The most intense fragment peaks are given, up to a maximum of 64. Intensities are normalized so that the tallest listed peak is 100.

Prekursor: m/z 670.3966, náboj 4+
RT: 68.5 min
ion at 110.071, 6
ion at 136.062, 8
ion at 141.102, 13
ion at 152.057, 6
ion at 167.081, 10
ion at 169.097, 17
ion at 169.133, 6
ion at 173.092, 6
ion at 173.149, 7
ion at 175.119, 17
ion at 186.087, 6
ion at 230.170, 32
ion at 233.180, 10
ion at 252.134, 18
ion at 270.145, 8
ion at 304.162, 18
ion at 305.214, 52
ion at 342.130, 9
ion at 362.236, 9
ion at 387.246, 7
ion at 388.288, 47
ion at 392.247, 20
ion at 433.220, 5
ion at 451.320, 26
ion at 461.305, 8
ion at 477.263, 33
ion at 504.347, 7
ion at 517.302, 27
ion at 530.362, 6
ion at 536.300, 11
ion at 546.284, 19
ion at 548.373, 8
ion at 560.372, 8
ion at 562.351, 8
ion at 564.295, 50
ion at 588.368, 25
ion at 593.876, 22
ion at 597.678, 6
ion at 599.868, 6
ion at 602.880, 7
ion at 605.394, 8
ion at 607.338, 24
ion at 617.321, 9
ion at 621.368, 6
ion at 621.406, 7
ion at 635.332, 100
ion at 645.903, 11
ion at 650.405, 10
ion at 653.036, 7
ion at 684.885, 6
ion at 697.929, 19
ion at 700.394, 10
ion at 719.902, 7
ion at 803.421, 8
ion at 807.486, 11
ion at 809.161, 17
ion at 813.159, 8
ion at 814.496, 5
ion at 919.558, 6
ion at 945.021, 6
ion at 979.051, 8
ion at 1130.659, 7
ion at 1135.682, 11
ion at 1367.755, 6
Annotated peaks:
- 451.320: y1
- 599.868: y5 2+
- 697.929: y7 2+
- 392.247: b1
- 588.368: b3
- 593.876: b6-H3PO4 2+
- 461.305: a2
- 560.372: a3
- 645.903: p-H3PO4 4+
- 305.214: tag ion
Candidates, best first:
- (tmtpro)-SPVPK(tmtpro)S(ph)PVEEK(tmtpro)GK(tmtpro)	fairly confident
PTMs: a TMTpro tag on the N-terminus, a TMTpro tag on K5, phosphorylation on S6, a TMTpro tag on K11 and a TMTpro tag on K13 | Formula: C93[13C]28H205N20[15N]8O35P | Calculated mass: 2677.5562 Da | Error: +0.4 ppm | Species: Homo sapiens | Precursor neutral mass: 2677.557 Da | Order not shown by the fragments: P2-V3, P4-S6, P7-V8, E9-G12

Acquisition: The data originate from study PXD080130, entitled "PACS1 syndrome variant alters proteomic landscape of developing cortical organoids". The sample was obtained from Homo sapiens. Sample conditions: material: cortical organoids. Peptides were produced with trypsin as the protease. How were the spectra acquired? On Orbitrap Fusion Lumos, using HCD.